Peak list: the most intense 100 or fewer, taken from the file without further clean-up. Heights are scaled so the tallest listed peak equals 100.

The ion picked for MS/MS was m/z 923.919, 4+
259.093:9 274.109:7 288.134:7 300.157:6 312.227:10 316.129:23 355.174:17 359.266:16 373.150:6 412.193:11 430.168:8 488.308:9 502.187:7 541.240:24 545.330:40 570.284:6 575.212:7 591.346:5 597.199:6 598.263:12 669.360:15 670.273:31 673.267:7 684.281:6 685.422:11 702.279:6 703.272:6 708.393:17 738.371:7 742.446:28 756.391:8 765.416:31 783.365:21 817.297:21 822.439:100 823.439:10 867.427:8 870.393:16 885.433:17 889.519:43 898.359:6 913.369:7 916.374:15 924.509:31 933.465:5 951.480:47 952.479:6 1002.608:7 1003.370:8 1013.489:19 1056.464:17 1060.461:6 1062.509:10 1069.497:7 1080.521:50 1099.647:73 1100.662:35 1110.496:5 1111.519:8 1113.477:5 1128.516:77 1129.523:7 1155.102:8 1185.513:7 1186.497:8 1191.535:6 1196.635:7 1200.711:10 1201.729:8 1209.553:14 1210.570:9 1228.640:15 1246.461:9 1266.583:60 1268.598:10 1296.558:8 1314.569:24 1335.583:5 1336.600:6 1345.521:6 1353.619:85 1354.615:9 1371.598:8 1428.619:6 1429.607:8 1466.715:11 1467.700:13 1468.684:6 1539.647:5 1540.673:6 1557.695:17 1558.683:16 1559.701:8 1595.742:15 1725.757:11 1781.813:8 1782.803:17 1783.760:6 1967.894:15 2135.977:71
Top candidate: VLVGGGGESEQDWGGEPAWGEELSGEEEGGYGELVK
Posterior probability: 99%
Modified residues: none | Monoisotopic mass: 3691.6438 Da | Share of listed intensity explained: 56% | Species: Sordaria macrospora | Order not shown by the fragments: V1-V3, G4-E8, W13-G15, P17-A18, G20-E21, L34-K36
Ion assignments: y3 (359.266), y4 (488.308), y5 (545.330), y6 (708.393), y7 (765.416), y8 (822.439), y9 (951.480), y10 (1080.521), y11 (1209.553), y12 (1266.583), y13 (1353.619), y14 (1466.715), y15 (1595.742), y17 (1781.813), y18 (1967.894), y20 (2135.977), b3 (312.227), b8 (669.360), b9 (756.391), b10 (885.433), b11 (1013.489), b12 (1128.516), b15 (1428.619), b16 (1557.695), b18 (1725.757), y9-H2O (933.465), y10-H2O (1062.509), y13-NH3 (1336.600), b9-H2O (738.371), b10-H2O (867.427), b12-H2O (1110.496), b16-NH3 (1540.673), int. EE (259.093), int. GEL (300.157), int. PAW (355.174), int. WGE (373.150), int. PAWGE (541.240), y8 isotope (823.439), y9 isotope (952.479), b12 isotope (1129.523), y13 isotope (1354.615), y17 isotope (1782.803)
Likely also present: WEFSM[+15.9949]TTEDGKELTPIFGPGLTGLK, 3+, precursor 924.13. Ions: b2 (316.129), y7 (685.422), y8 (742.446), y9 (889.519), y11 (1099.647)

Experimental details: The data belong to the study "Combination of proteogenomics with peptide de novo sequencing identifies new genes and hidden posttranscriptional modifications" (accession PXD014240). The sample was obtained from Sordaria macrospora. Recorded for this sample: strain: R19027 (wild type); genotype: wild type; genome: PRJNA391581; material: mycelium; time: 7 days; medium: BMM liquid medium; method: trypsin digestion, pH 8. The peptides result from digestion with trypsin.